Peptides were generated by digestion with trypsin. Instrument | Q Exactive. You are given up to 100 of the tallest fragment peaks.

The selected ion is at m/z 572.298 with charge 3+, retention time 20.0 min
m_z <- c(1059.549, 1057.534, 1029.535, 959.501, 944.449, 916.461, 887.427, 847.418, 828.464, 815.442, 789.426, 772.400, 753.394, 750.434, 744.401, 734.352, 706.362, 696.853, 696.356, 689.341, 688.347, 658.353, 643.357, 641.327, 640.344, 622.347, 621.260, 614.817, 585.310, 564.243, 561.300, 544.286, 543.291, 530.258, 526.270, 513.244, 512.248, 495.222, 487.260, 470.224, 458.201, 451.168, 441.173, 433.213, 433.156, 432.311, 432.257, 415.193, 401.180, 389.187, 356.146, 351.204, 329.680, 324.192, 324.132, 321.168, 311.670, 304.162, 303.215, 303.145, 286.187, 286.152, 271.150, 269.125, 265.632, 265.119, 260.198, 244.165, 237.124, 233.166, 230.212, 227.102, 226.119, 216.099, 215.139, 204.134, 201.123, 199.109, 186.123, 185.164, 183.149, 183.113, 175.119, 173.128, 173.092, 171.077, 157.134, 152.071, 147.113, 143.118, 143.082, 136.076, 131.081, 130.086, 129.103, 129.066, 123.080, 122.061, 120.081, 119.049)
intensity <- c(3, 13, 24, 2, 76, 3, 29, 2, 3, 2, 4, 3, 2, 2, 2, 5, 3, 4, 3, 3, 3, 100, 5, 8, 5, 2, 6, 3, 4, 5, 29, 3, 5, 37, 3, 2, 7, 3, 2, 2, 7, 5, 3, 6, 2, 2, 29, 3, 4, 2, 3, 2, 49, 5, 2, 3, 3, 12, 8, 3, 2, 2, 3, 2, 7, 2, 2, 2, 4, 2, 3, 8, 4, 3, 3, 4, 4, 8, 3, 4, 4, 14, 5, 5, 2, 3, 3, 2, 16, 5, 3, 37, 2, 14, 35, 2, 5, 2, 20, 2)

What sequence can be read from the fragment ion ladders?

The precursor, m/z 572.298 with charge state 3+, has neutral mass 1713.872 Da.

y ions: C-terminus first, starting mass water plus a proton (19.018):
y1 147.113: +128.095 = K
y2 303.215: +156.102 = R
y3 432.257: +129.042 = E
y4 561.300: +129.043 = E
y5 658.353: +97.053 = P
y7 828.464: +170.111 = a gap, perhaps A + V, or G + L/I
Spacing between the final y ion and MH+: 886.42 = a gap that this step does not resolve

From the N-terminus, the b series, with one proton (1.007) as its origin:
b? 324.192: +323.185 = a gap that this step does not resolve
b? 487.260: +163.068 = Y
b? 643.357: +156.097 = R
b? 772.400: +129.043 = E
b? 887.427: +115.027 = D
b? 944.449: +57.022 = G
b? 1057.534: +113.085 = L/I

So far the sequence reads {323.185}YREDGLPEERK, with masses in place of the unread parts. Any L could be I.

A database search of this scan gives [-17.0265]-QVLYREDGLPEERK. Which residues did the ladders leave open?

323.185 Da is [-17.0265]-QVL, whose residues add up to 323.185.
Peptide mass: 1713.869 Da (calculated).

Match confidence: 99%
Peak assignments:
147.113 y1
303.215 y2
432.257 y3
561.300 y4
658.353 y5
329.680 y5(2+)
828.464 y7
614.817 y10(2+)
696.356 y11(2+)
324.192 b3
487.260 b4
643.357 b5
772.400 b6
887.427 b7
944.449 b8
1057.534 b9
129.103 y1-18
130.086 y1-17
286.187 y2-17
543.291 y4-18
640.344 y5-18
641.327 y5-17
321.168 y5-17(2+)
470.224 b4-17
183.113 a2
744.401 a6
1029.535 a9
199.109 internal-PE-28
227.102 internal-PE
286.152 internal-RE
356.146 internal-PEE
401.180 internal-RED
415.193 internal-EER
458.201 internal-REDG
512.248 internal-PEER
564.243 internal-YRED
136.076 imm Y
696.853 y11(2+) iso1